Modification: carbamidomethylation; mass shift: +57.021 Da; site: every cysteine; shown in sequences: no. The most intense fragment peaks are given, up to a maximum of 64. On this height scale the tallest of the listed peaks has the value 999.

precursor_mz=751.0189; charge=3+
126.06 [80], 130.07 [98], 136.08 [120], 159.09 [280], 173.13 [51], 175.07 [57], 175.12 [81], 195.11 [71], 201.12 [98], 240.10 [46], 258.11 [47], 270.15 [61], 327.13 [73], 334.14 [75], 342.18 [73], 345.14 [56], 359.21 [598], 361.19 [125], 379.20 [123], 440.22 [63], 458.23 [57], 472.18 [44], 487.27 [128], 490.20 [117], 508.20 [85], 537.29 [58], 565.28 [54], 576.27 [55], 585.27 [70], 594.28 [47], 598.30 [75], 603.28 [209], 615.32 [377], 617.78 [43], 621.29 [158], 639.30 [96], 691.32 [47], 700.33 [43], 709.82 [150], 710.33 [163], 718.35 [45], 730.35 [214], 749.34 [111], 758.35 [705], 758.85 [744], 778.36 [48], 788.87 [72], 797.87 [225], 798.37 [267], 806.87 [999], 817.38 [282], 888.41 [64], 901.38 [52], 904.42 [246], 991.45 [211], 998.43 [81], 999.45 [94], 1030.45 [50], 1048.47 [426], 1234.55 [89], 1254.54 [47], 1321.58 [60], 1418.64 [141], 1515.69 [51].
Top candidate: LSSSTYPPPSWGSSSDQQPSR
Estimated confidence: 99%
Also possible: none in contention
Mods: none | Chemical formula: C96H143N27O36 | Monoisotopic mass: 2250.0189 Da | Bonds covered: 16 of 20 | Measured neutral mass: 2250.035 Da | Stretches of unproven order: L1-S2, S3-T5, P19-S20
Assignments:
136.08  imm(Y)
159.09  imm(W)
173.13  a2
175.07  internal SS
175.12  y1
195.11  internal PP
201.12  b2
270.15  b3-18
342.18  y3-17
359.21  y3
379.20  internal PPPS
458.23  b5-18
487.27  y4
565.28  internal PPPSW
598.30  y5-17
615.32  y5
617.78  y11^2
621.29  b6-18
639.30  b6
709.82  y13^2
710.33  y13^2 iso1
718.35  b7-18
730.35  y6
749.34  y14-18^2
758.35  y14^2
758.85  y14^2 iso1
797.87  y15-18^2
798.37  y15-17^2
806.87  y15^2
817.38  y7
888.41  y16^2
904.42  y8
991.45  y9
1048.47  y10
1234.55  y11
1321.58  y12
1418.64  y13
1515.69  y14

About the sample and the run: The sample was obtained from Homo sapiens. Peptides were fragmented with HCD.